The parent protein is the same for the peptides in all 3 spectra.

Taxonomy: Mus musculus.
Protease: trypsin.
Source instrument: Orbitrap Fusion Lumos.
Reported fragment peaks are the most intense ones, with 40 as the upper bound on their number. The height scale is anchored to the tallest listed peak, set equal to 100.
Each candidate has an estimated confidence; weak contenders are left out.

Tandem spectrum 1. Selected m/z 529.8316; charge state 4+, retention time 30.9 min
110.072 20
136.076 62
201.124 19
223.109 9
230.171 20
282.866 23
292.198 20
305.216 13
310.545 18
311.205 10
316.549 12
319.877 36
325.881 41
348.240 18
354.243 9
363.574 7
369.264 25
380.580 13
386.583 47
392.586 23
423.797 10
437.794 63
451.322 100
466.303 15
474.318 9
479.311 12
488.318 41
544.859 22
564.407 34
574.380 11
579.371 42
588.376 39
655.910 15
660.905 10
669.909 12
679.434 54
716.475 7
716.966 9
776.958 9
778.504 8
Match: (+304.21)-K(+304.21)HTLSYVDIK(+304.21)
Probability correct: 99%
Not ruled out: none found
Fragment annotation:
110.072 20 H immonium
136.076 62 Y immonium
201.124 19 int(LS)
223.109 9 ?
230.171 20 ?
282.866 23 ?
292.198 20 b2+++
305.216 13 whole tag
310.545 18 ?
311.205 10 ?
316.549 12 ?
319.877 36 ?
325.881 41 b3+++
348.240 18 ?
354.243 9 ?
363.574 7 b4+++
369.264 25 b1++
380.580 13 ?
386.583 47 ?
392.586 23 b5+++
423.797 10 ?
437.794 63 b2++
451.322 100 y1
466.303 15 ?
474.318 9 ?
479.311 12 b3-H2O++
488.318 41 b3++
544.859 22 b4++
564.407 34 y2
574.380 11 ?
579.371 42 b5-H2O++
588.376 39 b5++
655.910 15 ?
660.905 10 b6-H2O++
669.909 12 b6++
679.434 54 y3
716.475 7 ?
716.966 9 ?
776.958 9 b8++
778.504 8 y4

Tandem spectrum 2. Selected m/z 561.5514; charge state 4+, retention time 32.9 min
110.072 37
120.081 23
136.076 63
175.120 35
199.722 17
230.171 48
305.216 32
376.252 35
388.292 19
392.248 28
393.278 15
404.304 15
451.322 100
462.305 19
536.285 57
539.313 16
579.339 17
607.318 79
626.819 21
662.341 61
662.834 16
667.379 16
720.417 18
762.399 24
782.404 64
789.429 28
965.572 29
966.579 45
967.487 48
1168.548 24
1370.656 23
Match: (+304.21)-AC(+57.02)ALSIAESC(+57.02)RPGDK(+304.21)
Probability correct: 99%
Not ruled out: none found
Fragment annotation:
110.072 37 ?
120.081 23 ?
136.076 63 ?
175.120 35 ?
199.722 17 ?
230.171 48 ?
305.216 32 whole tag
376.252 35 b1
388.292 19 ?
392.248 28 ?
393.278 15 ?
404.304 15 ?
451.322 100 y1
462.305 19 ?
536.285 57 b2
539.313 16 ?
579.339 17 ?
607.318 79 b3
626.819 21 y8++
662.341 61 y9++
662.834 16 ?
667.379 16 ?
720.417 18 b4
762.399 24 b11++
782.404 64 ?
789.429 28 b5-H2O
965.572 29 ?
966.579 45 ?
967.487 48 ?
1168.548 24 ?
1370.656 23 ?

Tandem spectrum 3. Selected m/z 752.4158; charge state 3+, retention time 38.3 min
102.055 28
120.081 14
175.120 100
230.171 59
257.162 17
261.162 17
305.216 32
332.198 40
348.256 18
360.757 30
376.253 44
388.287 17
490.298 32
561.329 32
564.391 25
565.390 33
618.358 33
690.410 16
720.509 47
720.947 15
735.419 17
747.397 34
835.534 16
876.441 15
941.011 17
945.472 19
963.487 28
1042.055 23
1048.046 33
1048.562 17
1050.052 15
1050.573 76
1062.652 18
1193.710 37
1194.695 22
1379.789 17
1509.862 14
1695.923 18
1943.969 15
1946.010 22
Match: (+304.21)-ANAGEESVMNLDK(+304.21)LR
Probability correct: 99%
Not ruled out: none found
Fragment annotation:
102.055 28 E immonium
120.081 14 ?
175.120 100 y1
230.171 59 ?
257.162 17 ?
261.162 17 ?
305.216 32 whole tag
332.198 40 ?
348.256 18 a1
360.757 30 y3++
376.253 44 b1
388.287 17 ?
490.298 32 b2
561.329 32 b3
564.391 25 ?
565.390 33 ?
618.358 33 b4
690.410 16 y9++
720.509 47 y3
720.947 15 ?
735.419 17 ?
747.397 34 b5
835.534 16 y4
876.441 15 b6
941.011 17 ?
945.472 19 b7-H2O
963.487 28 b7
1042.055 23 ?
1048.046 33 ?
1048.562 17 ?
1050.052 15 ?
1050.573 76 ?
1062.652 18 y6
1193.710 37 y7
1194.695 22 ?
1379.789 17 y9
1509.862 14 ?
1695.923 18 ?
1943.969 15 ?
1946.010 22 ?

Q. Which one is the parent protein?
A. Succinate dehydrogenase [ubiquinone] flavoprotein subunit, mitochondrial (Sdha, Q8K2B3).

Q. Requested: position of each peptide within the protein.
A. ACALSIAESCRPGDK (466-480), ANAGEESVMNLDKLR (486-500), KHTLSYVDIK (624-633).

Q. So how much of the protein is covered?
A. The coverage comes to 40 of 664 residues, or 6%.